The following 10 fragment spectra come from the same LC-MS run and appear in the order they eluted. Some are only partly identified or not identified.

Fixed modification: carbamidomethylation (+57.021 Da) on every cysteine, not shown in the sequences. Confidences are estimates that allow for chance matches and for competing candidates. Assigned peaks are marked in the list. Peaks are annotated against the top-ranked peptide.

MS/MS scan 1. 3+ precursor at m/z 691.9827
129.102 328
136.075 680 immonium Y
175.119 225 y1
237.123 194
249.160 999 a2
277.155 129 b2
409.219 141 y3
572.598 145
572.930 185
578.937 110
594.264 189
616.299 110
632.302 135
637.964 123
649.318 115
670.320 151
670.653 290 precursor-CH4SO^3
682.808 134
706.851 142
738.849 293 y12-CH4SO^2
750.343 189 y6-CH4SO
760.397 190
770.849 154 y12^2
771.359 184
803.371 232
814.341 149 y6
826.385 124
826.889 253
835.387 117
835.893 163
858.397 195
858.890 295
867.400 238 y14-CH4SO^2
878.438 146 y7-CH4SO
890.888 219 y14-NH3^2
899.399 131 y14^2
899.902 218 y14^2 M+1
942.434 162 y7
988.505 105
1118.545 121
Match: YIQEHDAM[Oxidation]KKEM[Oxidation]ESFR, 90%
Mods: oxidation on M8 and oxidation on M12; Elemental formula: C88H136N24O30S2; Theoretical neutral mass: 2072.9296 Da; From protein: Alanine--tRNA ligase (alaS, A0AAD1BIR5); Position in protein: 761-776; Order not shown by the fragments: Y1-I2, Q3-E4, H5-K9, E11-E13, S14-F15

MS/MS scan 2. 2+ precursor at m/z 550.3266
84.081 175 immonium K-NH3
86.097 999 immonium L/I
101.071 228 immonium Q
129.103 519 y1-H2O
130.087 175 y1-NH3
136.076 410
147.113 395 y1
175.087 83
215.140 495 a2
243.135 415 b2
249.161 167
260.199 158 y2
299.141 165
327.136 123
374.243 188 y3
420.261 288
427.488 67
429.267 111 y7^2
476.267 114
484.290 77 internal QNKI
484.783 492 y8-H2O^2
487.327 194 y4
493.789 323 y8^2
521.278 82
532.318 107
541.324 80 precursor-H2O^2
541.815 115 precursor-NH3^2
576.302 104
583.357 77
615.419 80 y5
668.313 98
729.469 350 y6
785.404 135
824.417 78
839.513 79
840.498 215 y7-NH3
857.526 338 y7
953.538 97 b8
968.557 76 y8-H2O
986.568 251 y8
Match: IEQNKINLK, 99%
Mods: none; Elemental formula: C48H86N14O15; Theoretical neutral mass: 1098.6397 Da; Order not shown by the fragments: none

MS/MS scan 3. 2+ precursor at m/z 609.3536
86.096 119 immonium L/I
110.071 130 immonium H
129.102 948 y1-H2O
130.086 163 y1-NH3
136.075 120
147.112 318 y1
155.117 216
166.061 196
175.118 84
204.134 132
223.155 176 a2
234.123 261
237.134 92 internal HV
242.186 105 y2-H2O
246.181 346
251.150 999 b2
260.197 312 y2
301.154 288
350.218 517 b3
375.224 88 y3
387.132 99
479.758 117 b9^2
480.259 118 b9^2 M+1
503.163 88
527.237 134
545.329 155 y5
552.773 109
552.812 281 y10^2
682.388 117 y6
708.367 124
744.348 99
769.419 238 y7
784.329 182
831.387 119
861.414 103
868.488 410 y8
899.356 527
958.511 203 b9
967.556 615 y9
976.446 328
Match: LHVVSHGIDLK, 99%
Mods: none; Elemental formula: C55H92N16O15; Theoretical neutral mass: 1216.6928 Da; Order not shown by the fragments: G7-I8

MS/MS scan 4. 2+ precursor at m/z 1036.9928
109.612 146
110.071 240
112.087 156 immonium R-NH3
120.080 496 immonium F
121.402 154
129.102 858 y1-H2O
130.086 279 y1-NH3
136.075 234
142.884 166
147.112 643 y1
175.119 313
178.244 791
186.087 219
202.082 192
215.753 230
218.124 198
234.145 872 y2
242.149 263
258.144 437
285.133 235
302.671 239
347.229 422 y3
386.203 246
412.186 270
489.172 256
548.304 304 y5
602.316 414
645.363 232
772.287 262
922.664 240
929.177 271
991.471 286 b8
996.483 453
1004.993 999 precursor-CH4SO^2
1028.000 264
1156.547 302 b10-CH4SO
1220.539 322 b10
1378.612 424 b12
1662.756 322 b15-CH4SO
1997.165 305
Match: MTNIDRLM[Oxidation]NDGTFSNLSK, 55%; or M[Oxidation]TNIDRLMNDGTFSNLSK, 35%
Positional isomers that this scan does not fully resolve.
From protein: Small ribosomal subunit protein uS2 (rpsB, A0A2G9IGJ8); Position in protein: 114-131

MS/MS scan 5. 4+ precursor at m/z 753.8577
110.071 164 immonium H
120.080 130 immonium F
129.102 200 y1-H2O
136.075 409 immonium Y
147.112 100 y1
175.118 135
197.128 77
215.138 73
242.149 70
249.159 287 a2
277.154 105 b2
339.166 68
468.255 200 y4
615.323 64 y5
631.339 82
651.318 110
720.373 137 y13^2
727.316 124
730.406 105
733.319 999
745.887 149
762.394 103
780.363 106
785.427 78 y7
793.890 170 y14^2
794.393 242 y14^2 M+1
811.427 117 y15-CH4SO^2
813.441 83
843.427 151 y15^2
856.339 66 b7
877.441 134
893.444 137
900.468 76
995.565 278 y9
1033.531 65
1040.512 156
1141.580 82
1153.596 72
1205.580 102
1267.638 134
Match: YLSEM[Oxidation]TDEQTLVM[Oxidation]YSGHPLGLFPSHK, 90%
Mods: oxidation on M5 and oxidation on M13; Elemental formula: C134H202N32O43S2; Theoretical neutral mass: 3011.4045 Da; From protein: Urocanate hydratase (hutU, A0A2A6EE48); Position in protein: 146-171; Order not shown by the fragments: Y1-L2, S3-D7, E8-L11, Y14-H17, P18-L19, G20-L21, P23-H25

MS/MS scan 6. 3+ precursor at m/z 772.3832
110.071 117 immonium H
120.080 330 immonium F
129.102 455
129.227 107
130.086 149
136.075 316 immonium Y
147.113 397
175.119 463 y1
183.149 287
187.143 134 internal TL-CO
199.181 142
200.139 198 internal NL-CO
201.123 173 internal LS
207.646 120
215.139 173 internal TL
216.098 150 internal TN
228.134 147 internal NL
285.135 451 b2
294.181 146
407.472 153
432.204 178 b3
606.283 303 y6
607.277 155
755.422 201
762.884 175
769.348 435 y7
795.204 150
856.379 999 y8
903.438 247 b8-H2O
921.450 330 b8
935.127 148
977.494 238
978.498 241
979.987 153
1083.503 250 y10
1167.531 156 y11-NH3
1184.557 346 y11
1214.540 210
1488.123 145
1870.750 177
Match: FHFTSTLSPITNLSYSTAGDR, 90%
Mods: none; Elemental formula: C103H155N27O34; Theoretical neutral mass: 2314.1230 Da; Order not shown by the fragments: F1-H2, T4-S8, P9-I10, N12-L13, S16-D20

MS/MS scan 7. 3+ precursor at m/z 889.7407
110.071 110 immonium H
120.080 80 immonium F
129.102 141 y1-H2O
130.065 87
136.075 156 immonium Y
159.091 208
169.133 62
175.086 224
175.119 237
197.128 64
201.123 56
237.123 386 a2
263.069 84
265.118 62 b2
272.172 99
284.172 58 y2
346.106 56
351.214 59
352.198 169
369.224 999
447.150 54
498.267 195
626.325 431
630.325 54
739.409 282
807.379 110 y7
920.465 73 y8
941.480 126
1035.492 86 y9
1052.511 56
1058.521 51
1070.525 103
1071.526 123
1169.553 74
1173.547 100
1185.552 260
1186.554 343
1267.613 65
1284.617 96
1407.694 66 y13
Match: TYDDLDYNM[Oxidation]LGTTLDISAMSFHK, 90%
Mods: oxidation on M9; Elemental formula: C116H175N27O41S2; Theoretical neutral mass: 2666.1880 Da; Order not shown by the fragments: T1-Y2, D3-L10, G11-L14, S17-F21, H22-K23

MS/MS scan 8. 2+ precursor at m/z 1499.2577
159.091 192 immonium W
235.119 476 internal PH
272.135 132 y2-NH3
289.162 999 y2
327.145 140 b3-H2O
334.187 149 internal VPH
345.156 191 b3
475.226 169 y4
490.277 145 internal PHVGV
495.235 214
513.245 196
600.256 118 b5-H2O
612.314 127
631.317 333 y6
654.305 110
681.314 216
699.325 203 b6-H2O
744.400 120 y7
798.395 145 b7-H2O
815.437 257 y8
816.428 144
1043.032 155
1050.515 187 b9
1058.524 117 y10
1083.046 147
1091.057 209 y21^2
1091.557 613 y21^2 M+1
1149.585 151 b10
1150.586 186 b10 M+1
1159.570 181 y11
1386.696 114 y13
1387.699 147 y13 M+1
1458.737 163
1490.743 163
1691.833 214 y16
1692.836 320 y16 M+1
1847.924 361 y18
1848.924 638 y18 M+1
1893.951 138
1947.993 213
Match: WGTWSVVPHVGVSFANLTNEAIGVADNR selected as M+1, 90%
Mods: none; Elemental formula: C135H202N38O40; Theoretical neutral mass: 2995.4941 Da; Order not shown by the fragments: W1-T3, W4-V7, P8-H9, G11-V12, S13-A15, N16-L17, N19-E20, G23-V24, A25-D26, N27-R28

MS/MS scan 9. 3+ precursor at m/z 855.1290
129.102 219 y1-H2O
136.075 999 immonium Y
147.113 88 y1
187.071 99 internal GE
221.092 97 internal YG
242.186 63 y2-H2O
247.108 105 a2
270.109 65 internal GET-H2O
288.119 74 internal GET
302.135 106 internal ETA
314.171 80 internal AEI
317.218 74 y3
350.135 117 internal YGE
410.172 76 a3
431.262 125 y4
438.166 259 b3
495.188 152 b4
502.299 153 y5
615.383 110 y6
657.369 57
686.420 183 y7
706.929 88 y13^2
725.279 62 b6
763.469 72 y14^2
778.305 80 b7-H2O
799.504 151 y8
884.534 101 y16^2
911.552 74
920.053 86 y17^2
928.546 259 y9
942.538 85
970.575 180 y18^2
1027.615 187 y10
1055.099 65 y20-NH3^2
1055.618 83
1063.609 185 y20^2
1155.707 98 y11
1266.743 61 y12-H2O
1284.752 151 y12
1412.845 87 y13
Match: [Gln->pyro-Glu]-QYYGETAEILKEKVELALANGLK, 99%
Mods: cyclisation to pyroglutamate on the N-terminus; Elemental formula: C117H187N27O37; Theoretical neutral mass: 2562.3581 Da; From protein: Triosephosphate isomerase (tpiA, A0A2M8TS90); Position in protein: 554-576; Order not shown by the fragments: Q1-Y3, E8-I9, G21-L22

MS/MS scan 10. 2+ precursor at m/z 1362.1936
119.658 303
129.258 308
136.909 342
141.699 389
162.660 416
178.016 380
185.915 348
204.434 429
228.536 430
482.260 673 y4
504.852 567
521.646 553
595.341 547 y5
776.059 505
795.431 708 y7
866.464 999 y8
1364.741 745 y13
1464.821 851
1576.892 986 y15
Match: AVGSEANCASSLIVLNTAVAEALTSFK, 60%

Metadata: The sample was taken from Prevotella intermedia ATCC 25611 = DSM 20706. Digest: trypsin. Instrument = Orbitrap Fusion Lumos.